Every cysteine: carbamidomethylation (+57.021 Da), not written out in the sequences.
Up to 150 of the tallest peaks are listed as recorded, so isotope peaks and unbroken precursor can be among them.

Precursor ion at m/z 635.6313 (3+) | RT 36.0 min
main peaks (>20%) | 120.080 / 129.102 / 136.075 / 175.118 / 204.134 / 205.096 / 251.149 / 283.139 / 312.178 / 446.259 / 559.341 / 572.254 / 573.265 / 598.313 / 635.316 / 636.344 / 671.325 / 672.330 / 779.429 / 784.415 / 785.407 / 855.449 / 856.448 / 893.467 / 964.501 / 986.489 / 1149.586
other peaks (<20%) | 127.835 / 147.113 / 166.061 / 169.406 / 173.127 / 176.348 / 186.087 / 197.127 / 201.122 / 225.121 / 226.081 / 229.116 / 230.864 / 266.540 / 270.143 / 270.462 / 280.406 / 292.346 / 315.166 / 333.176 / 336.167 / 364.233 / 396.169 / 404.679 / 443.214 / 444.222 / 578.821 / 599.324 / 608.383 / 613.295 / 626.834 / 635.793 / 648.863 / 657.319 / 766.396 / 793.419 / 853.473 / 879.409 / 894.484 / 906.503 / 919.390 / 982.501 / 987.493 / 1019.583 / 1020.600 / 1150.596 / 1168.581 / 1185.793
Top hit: FGNQTDQQMALVEMHR
Assignment confidence: 99%
Molecular formula: C79H125N25O26S2
Intensity explained: 42%
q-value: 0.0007
From protein: RRM domain-containing protein (CELE_T07F10.3, Q22318)
Residues: 203-218
Organism: Caenorhabditis elegans
Measured neutral mass: 1903.872 Da
Peak identities:
  120.080 imm(F)
  671.325 y5
  784.415 y6
  855.449 y7
  572.254 y4
  175.118 y1
  856.448 y7 isotope
  986.489 y8
  672.330 y5 isotope
  205.096 b2
  312.178 y2
  201.122 int. VE-28
  987.493 y8 isotope
  919.390 b8
  613.295 y10-17(2+)
  879.409 y15(2+)
  336.167 y5(2+)
  443.214 y3
  766.396 y6-18
  229.116 int. VE

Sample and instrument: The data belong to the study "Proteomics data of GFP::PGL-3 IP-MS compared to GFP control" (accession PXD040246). Sampled organism(s): Caenorhabditis elegans. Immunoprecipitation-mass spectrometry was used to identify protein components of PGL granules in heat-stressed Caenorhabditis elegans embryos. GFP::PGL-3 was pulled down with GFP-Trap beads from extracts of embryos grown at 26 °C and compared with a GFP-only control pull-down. Experimental condition: material: embryos; treatment: heat stress (26 °C); extract: GFP-Trap immunoprecipitation. Protein cleavage by trypsin. Setup: Orbitrap Exploris 480, HCD.